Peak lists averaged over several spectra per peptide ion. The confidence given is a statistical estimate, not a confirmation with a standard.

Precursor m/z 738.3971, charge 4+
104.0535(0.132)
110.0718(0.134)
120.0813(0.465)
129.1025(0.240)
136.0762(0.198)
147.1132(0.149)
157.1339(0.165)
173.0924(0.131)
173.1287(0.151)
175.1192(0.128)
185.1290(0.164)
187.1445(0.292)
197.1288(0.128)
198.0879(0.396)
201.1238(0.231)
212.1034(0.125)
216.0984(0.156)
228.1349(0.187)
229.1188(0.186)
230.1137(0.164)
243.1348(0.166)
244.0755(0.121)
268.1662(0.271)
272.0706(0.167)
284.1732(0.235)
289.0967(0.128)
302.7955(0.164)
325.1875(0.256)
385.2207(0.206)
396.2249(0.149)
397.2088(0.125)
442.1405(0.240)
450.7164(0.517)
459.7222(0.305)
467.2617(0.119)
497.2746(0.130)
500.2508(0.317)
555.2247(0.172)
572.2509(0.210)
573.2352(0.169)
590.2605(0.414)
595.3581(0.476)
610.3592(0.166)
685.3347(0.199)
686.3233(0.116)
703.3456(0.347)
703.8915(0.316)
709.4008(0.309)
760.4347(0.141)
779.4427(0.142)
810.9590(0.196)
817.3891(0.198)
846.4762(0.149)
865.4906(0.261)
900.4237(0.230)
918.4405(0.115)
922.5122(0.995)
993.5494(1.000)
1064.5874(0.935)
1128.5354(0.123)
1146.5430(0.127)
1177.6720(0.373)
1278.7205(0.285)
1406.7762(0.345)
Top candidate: QC[Carbamidomethyl]STLINTVELATLGATLAAGGVNPLTHK
Match confidence: 0.99
Mods: carbamidomethylation on C2; Formula: C127H216N36O42S; Calculated monoisotopic mass: 2949.5594 Da; Share of listed intensity explained: 75%; Bond coverage: 21 of 28
Explained peaks: y10 (993.5494), y9 (922.5122), y11 (1064.5874), y5 (595.3581), b5 (590.2605), int NT-H2O (198.0879), y12 (1177.6720), b6 (703.3456), y15 (1406.7762), y15 2+ (703.8915), y6 (709.4008), y13 (1278.7205), y8 (865.4906), int NPL (325.1875), y1-H2O (129.1025), y2 (284.1732), int TV (201.1238), b8-H2O (900.4237), b5-H2O (572.2509), y3 (385.2207), b6-H2O (685.3347), b7 (817.3891), y17 2+ (810.9590), int IN (228.1349), int VE (229.1188), b5-NH3 (573.2352), b2-NH3 (272.0706), int EL (243.1348), int LA-CO (157.1339), int LA (185.1290), int GAT (230.1137), int NT (216.0984), int TV-CO (173.1287), y7-NH3 2+ (396.2249), y1 (147.1132), y18 2+ (846.4762), y16 2+ (760.4347), imm. H (110.0718), int AT (173.0924), y10 2+ (497.2746), b2 (289.0967), b10 (1146.5430), int NP (212.1034), b10-H2O (1128.5354), b6-NH3 (686.3233), b8 (918.4405)

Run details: The sample was taken from Escherichia coli. The fragments were produced by HCD.